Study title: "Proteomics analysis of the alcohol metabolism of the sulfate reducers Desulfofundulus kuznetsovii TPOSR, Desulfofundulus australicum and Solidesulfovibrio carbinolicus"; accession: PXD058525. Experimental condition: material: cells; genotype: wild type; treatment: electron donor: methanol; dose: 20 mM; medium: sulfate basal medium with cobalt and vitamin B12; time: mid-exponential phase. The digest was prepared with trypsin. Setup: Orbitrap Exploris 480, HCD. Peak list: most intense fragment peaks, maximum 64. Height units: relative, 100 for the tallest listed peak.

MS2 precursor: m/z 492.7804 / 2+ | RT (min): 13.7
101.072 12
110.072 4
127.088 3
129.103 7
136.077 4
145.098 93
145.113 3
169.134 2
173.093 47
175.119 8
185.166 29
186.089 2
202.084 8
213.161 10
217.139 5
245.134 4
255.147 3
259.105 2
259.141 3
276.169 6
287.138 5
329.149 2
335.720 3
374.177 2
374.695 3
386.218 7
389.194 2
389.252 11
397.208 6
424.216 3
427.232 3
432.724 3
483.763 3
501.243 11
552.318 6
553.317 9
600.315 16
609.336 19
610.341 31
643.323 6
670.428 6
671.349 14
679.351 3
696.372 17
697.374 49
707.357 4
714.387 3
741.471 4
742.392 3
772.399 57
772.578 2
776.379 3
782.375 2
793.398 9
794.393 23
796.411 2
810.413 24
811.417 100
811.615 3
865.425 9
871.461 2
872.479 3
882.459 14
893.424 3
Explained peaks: y1+ +R (175.119); y3+ +NP (386.218); y4+ +D (501.243); y5+ +V (600.315); y6+ +A (671.349); y7+ +T (772.399); y8+ +V (871.461); b2+ +LV (213.161); y2-NH3+ (255.147); y8-H2O++ (427.232); a2+ (185.166); VDN internal (329.149)
Peptide call: LVTAVDNPR (confident)
Formula: C42H73N13O14 | Explained intensity: 21% | Backbone bonds with an ion: 7 of 8 | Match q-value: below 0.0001 | Protein: NADH-quinone oxidoreductase subunit NuoE (C3Y92_14355, A0A4P6HQB7) | Location: 15-23 | Precursor neutral mass: 983.546 Da | Order not fixed by the main ion series: N7-P8